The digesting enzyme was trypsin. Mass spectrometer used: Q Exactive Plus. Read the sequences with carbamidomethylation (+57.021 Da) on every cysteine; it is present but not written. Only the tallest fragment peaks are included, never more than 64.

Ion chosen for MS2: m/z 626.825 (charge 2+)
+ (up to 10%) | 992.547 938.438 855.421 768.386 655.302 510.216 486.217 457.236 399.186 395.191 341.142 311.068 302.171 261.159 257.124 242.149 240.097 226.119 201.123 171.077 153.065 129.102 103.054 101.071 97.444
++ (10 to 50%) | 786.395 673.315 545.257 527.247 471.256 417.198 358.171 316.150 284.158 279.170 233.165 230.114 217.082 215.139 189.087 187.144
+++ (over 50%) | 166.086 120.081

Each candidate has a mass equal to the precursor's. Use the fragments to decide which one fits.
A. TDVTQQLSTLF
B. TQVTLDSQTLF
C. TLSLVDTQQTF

A: TDVTQQLSTLF.

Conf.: 0.99
Ion assignments:
120.081	Imm-F
166.086	y1
673.315	b6
217.082	b2
279.170	y2
786.395	b7
284.158	int. LST-H2O
358.171	int. TQQ
187.144	int. TL-CO
189.087	a2
545.257	b5
316.150	b3
471.256	int. TQQL
230.114	int. TQ
215.139	int. TL
527.247	b5-H2O
417.198	b4
655.302	b6-H2O
768.386	b7-H2O
257.124	int. QQ
261.159	y2-H2O
201.123	int. VT
242.149	int. QL
855.421	b8-H2O
399.186	b4-H2O
457.236	int. VTQQ
101.071	Imm-Q
302.171	int. LST